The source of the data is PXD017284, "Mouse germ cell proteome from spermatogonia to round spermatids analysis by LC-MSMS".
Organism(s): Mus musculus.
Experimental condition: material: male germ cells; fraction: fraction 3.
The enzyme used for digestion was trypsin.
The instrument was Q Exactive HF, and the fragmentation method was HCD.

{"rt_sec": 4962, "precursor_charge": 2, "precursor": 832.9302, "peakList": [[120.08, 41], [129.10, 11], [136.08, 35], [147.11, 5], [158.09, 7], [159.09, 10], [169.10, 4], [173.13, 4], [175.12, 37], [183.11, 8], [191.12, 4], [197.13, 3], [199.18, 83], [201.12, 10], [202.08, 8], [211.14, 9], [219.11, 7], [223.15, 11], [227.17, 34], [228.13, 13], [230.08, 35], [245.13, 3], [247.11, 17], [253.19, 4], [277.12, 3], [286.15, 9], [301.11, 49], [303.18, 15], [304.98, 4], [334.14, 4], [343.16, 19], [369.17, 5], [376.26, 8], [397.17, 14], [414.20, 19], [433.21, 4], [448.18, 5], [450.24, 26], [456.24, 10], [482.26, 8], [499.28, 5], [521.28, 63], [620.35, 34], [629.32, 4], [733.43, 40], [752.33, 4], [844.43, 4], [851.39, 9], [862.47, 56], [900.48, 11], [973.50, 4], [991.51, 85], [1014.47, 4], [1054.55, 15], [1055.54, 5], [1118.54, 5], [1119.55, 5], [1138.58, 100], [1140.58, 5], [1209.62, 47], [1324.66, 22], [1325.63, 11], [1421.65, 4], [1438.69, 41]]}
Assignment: LLNN[Deamidated]AFEELVAFQR (probable, 95%)
Mods: deamidation on N4
Calculated monoisotopic mass: 1663.8570 Da
Error: -6.7 ppm
Cleavages seen: 11 of 13
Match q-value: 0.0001
Protein: DNA replication licensing factor MCM3 (Mcm3, P25206)
Position in protein: 65-78
Ion assignments: 175.12 -> y1 | 303.18 -> y2 | 450.24 -> y3 | 521.28 -> y4 | 620.35 -> y5 | 733.43 -> y6 | 862.47 -> y7 | 991.51 -> y8 | 1138.58 -> y9 | 1209.62 -> y10 | 1438.69 -> y12 | 227.17 -> b2 | 456.24 -> b4 | 158.09 -> y1-17 | 286.15 -> y2-17 | 433.21 -> y3-17 | 973.50 -> y8-18 | 1421.65 -> y12-17 | 199.18 -> a2 | 191.12 -> int AF-28 | 202.08 -> int NN[Deamidated]-28 | 219.11 -> int AF | 228.13 -> int LN | 230.08 -> int NN[Deamidated] | 277.12 -> int FE | 301.11 -> int NN[Deamidated]A | 334.14 -> int N[Deamidated]AF | 343.16 -> int LNN[Deamidated] | 414.20 -> int LNN[Deamidated]A | 448.18 -> int NN[Deamidated]AF | 120.08 -> imm. F